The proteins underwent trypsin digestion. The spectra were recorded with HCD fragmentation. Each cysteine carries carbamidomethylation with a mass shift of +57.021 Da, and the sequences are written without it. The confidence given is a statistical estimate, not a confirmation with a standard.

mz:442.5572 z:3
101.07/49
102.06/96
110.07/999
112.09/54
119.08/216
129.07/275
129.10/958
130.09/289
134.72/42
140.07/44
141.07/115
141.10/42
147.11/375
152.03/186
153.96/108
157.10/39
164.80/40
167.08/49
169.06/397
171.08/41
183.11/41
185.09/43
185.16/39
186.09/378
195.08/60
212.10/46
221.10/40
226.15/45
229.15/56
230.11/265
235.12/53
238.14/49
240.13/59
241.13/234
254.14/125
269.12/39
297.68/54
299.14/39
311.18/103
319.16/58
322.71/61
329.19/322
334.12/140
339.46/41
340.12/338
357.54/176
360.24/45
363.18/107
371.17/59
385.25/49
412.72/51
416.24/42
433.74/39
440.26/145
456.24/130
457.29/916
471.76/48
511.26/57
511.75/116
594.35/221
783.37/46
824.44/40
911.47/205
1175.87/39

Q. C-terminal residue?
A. The residue is lysine (K).

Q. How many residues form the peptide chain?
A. Residues: 12.

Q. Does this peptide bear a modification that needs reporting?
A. No modifications to list.

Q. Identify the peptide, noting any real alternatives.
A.
* GQTQSTEHPGRK (0.99)

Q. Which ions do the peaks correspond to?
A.
| m/z | ion |
|---|---|
| 110.07 | Imm-H |
| 129.10 | y1-H2O |
| 457.29 | y4 |
| 169.06 | b2-NH3 |
| 186.09 | b2 |
| 147.11 | y1 |
| 130.09 | y1-NH3 |
| 230.11 | internal QT |
| 594.35 | y5 |
| 911.47 | y8 |
| 440.26 | y4-NH3 |
| 456.24 | y8^2+ |
| 511.75 | y9-NH3^2+ |
| 311.18 | internal PGR |
| 102.06 | Imm-E |
| 511.26 | y9-H2O^2+ |
| 229.15 | y4^2+ |
| 112.09 | Imm-R-NH3 |
| 297.68 | y5^2+ |
| 235.12 | internal HP |
| 412.72 | y7^2+ |
| 101.07 | Imm-Q |
| 212.10 | internal QT-H2O |
| 360.24 | y3 |
| 824.44 | y7 |
| 269.12 | b3-H2O |